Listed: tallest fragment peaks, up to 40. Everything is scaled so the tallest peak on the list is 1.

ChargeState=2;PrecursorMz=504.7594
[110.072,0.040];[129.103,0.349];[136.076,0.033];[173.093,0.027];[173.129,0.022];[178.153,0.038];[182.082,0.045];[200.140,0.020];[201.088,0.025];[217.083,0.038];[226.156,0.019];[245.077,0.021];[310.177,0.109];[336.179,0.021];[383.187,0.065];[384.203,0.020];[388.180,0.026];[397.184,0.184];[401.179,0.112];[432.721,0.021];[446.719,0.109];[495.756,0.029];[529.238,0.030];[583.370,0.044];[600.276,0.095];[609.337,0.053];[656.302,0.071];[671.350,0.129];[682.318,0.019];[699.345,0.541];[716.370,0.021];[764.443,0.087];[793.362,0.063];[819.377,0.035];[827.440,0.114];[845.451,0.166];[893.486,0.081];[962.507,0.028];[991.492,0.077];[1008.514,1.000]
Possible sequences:
#1 DEQRAVKY (99%)
Modifications: none | Molecular formula: C43H69N13O15 | Calculated mass: 1007.5036 Da | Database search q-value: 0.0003 | Protein match: DAP3-binding cell death enhancer 1 (DELE1, Q14154) | Protein's organism: Homo sapiens | Observed mass: 1007.504 Da | Residues the ladder does not order: Q3-R4
Labelled peaks:
136.076  immonium Y
182.082  y1
217.083  a2
245.077  b2
310.177  y2
495.756  parent-H2O++
529.238  b4
600.276  b5
671.350  a6
682.318  b6-NH3
699.345  b6
764.443  y6
827.440  b7
893.486  y7
1008.514  parent

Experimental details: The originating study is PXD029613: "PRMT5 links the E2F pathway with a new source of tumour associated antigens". The material is from Homo sapiens. Sample conditions: strain: HCT116; material: colon cancer cells. The peptides were measured without protease digestion. Analysis was carried out on Orbitrap Fusion Lumos.